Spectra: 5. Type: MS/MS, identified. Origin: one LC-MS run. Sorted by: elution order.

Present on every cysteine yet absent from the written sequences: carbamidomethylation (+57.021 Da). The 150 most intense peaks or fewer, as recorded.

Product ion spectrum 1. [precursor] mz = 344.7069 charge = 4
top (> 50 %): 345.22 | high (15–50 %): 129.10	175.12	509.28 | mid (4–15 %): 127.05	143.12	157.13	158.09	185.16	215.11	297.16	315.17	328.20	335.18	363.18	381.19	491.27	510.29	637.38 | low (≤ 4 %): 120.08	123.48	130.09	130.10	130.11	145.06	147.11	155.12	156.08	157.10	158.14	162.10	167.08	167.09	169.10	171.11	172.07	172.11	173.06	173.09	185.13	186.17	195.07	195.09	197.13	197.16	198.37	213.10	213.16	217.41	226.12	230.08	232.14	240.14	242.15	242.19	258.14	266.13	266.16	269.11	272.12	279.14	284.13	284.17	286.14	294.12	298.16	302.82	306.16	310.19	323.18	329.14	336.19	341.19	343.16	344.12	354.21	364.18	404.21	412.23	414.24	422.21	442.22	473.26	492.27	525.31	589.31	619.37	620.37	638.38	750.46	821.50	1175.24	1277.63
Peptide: IVGDGIAIKPAGHK 0.99
Matched intensity: 27% | Cleavages seen: 9 of 13 | Protein's organism: Proteus mirabilis | Observed mass: 1374.798 Da
Fragment ions:
ion	m/z
y1	147.11
y2	284.17
y3	341.19
y4	412.23
y5	509.28
y6	637.38
y7	750.46
y8	821.50
b2	213.16
y1-H2O	129.10
y1-NH3	130.09
y2-H2O	266.16
y3-H2O	323.18
a2	185.16
a3	242.19
y1-H2O iso1	130.11
a2 iso1	186.17
y5 iso1	510.29
y6 iso1	638.38

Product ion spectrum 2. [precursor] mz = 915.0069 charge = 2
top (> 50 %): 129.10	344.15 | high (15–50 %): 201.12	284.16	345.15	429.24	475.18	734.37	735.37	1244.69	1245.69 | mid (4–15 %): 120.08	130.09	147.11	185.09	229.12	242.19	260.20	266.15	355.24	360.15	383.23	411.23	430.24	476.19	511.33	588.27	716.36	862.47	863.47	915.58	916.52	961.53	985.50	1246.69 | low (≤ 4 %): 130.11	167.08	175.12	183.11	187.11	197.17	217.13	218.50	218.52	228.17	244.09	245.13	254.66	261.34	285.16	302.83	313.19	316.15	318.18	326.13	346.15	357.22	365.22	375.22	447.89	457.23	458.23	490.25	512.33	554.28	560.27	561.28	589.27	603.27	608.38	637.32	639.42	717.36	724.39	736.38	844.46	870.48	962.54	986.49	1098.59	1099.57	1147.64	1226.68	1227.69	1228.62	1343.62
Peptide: LDDIKPSVVKPFDDIK 0.99
Matched intensity: 86% | Cleavages seen: 13 of 15 | Protein's organism: Proteus mirabilis | Observed mass: 1827.999 Da
Fragment ions:
ion	m/z
y1	147.11
y2	260.20
y3	375.22
y4	490.25
y5	637.32
y6	734.37
y7	862.47
y8	961.53
y10	1147.64
y11	1244.69
b2	229.12
b3	344.15
b4	457.23
y1-H2O	129.10
y1-NH3	130.09
y2-H2O	242.19
y3-H2O	357.22
y6-H2O	716.36
y7-H2O	844.46
y11-H2O	1226.68
b3-H2O	326.13
a2	201.12
a3	316.15
a4	429.24
int PS-H2O	167.08
int PS	185.09
int SV	187.11
int PF-CO	217.13
int VK	228.17
int PF	245.13
int PSV-H2O	266.15
int PSV	284.16
int KPS	313.19
int PFD	360.15
int PSVV	383.23
int PFDD	475.18
int PSVVK	511.33
int PFDDI	588.27
int PSVVKP	608.38
Imm-F	120.08
y1-H2O iso1	130.11
int PSV iso1	285.16
b3 iso1	345.15
b3 iso2	346.15
a4 iso1	430.24
b4 iso1	458.23
int PFDD iso1	476.19
int PSVVK iso1	512.33
int PFDDI iso1	589.27
y6-H2O iso1	717.36
y6 iso1	735.37
y6 iso2	736.38
y7 iso1	863.47
y8 iso1	962.54
y11-H2O iso1	1227.69
y11 iso1	1245.69
y11 iso2	1246.69

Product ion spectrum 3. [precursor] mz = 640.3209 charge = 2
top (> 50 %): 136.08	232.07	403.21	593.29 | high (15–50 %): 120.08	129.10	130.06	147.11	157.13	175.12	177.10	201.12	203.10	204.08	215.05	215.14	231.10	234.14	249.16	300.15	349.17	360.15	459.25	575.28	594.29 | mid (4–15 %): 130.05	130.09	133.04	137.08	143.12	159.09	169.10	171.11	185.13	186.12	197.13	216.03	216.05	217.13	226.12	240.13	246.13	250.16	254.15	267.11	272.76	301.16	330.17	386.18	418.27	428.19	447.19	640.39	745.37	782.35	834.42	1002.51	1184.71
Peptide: ACITAGIPFDSK 0.90
Matched intensity: 40% | Cleavages seen: 5 of 11 | Protein's organism: Proteus mirabilis | Observed mass: 1278.627 Da
Fragment ions:
ion	m/z
y1	147.11
y2	234.14
y3	349.17
y5	593.29
b2	232.07
y1-H2O	129.10
y1-NH3	130.09
y5-H2O	575.28
y9-H2O++	459.25
b4-H2O	428.19
a2	204.08
int PFD	360.15
int PFDS	447.19
Imm-F	120.08
Imm-C(cam)	133.04
y5 iso1	594.29

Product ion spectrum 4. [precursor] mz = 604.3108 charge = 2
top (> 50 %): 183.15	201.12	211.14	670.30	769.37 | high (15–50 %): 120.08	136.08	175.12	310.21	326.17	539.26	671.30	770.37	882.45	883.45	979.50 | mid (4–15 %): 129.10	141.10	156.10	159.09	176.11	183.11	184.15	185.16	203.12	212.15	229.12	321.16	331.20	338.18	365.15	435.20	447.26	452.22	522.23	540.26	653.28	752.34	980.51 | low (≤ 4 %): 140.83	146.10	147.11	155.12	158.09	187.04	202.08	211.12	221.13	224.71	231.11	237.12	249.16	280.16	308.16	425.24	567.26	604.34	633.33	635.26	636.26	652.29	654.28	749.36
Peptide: DLPLVMSNYR 0.99
Matched intensity: 85% | Cleavages seen: 8 of 9 | Protein's organism: Proteus mirabilis | Observed mass: 1206.607 Da
Fragment ions:
ion	m/z
y1	175.12
y2	338.18
y3	452.22
y4	539.26
y5	670.30
y6	769.37
y7	882.45
y8	979.50
b2	229.12
b3	326.17
y1-NH3	158.09
y2-NH3	321.16
y3-NH3	435.20
y4-NH3	522.23
y5-H2O	652.29
y5-NH3	653.28
y6-NH3	752.34
b3-H2O	308.16
a2	201.12
int LP-CO	183.15
int SN	202.08
int VM-CO	203.12
int LP	211.14
int VM	231.11
int PLV	310.21
int SNY	365.15
Imm-Y	136.08
int LP-CO iso1	184.15
int LP iso1	212.15
y4 iso1	540.26
y5-NH3 iso1	654.28
y5 iso1	671.30
y6 iso1	770.37
y7 iso1	883.45
y8 iso1	980.51

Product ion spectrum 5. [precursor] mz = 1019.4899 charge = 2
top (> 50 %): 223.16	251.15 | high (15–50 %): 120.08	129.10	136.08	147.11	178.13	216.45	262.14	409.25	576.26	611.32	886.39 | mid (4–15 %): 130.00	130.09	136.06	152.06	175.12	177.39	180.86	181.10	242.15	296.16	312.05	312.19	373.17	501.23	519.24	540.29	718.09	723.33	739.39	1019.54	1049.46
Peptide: HLPPTLMAQYYFGGAEDK 0.90
Matched intensity: 70% | Cleavages seen: 8 of 17 | Protein's organism: Proteus mirabilis | Observed mass: 2036.965 Da
Fragment ions:
ion	m/z
y1	147.11
y2	262.14
y5	519.24
y6	576.26
y7	723.33
y8	886.39
y9	1049.46
b2	251.15
y1-H2O	129.10
y1-NH3	130.09
y3-H2O	373.17
y5-H2O	501.23
a2	223.16
int PPT	296.16
int PTL	312.19
int LPPT	409.25
int PPTLM	540.29
Imm-F	120.08
Imm-Y	136.08

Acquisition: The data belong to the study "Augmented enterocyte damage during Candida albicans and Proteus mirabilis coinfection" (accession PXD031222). The study's record names Candida albicans and Proteus mirabilis HI4320. Recorded for this sample: strain: HI4320; medium: KBM cell culture medium; treatment: none (unconditioned medium); time: 5 h. Proteolytic enzyme: trypsin. The spectra were recorded on Q Exactive HF.